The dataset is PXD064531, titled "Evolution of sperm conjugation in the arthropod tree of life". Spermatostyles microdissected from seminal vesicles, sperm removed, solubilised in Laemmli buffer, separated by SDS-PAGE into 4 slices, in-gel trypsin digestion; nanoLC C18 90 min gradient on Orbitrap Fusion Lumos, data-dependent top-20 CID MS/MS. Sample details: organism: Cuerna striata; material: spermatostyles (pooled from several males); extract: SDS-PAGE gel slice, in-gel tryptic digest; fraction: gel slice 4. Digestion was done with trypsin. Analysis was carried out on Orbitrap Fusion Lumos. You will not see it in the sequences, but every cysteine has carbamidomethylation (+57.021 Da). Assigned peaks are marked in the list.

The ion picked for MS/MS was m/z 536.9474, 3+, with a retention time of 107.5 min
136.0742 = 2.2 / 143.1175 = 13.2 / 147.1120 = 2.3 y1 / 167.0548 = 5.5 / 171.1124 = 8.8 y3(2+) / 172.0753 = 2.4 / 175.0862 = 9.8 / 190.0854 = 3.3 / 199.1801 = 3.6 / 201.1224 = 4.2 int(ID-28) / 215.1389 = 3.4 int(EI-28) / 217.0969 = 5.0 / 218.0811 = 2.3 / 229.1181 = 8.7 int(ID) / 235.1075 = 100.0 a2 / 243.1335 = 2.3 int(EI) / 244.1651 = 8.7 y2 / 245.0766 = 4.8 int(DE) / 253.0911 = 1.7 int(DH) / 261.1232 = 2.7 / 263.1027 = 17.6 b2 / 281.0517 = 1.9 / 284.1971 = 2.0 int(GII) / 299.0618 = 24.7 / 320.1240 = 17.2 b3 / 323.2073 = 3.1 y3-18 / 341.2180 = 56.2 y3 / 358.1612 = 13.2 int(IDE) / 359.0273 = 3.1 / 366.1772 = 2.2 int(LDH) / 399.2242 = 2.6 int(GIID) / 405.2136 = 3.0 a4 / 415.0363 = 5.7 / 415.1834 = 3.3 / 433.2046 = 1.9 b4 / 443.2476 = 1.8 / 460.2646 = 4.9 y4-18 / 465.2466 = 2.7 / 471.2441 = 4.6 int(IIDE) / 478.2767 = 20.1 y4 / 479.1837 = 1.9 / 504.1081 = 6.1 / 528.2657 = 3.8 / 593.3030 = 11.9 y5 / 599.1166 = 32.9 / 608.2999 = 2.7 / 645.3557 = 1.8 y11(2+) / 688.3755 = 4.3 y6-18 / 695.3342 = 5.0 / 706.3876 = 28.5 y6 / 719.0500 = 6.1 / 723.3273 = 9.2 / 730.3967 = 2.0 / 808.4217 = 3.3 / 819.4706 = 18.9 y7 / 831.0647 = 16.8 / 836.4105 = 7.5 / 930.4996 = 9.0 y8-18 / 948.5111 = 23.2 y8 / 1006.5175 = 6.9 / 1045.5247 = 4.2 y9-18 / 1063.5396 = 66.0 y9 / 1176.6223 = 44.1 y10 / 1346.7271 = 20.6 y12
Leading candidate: DFGIIDEILDHPPK - 0.99
Precursor error: +0.5 ppm; Cleavages seen: 12 of 13; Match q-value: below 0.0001; Observed mass: 1607.820 Da; Order taken from the database: D1-F2